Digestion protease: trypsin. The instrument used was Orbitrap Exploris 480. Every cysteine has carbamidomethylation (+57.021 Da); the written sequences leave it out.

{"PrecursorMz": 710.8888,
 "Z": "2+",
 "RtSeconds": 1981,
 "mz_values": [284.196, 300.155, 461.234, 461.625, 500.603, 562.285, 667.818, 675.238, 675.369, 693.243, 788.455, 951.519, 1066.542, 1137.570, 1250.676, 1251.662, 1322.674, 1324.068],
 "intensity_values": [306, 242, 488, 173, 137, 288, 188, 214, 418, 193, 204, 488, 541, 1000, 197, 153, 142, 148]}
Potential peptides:
1. VAIADYLLTGQEK, probability 99%
PTMs: none; Precursor mass error: +1.5 ppm; Share of listed intensity explained: 76%; Bonds covered: 8 of 12; Precursor neutral mass: 1419.763 Da
Fragment assignments:
461.234,y4
562.285,y5
675.369,y6
788.455,y7
951.519,y8
1066.542,y9
1137.570,y10
1250.676,y11
284.196,b3
300.155,int IAD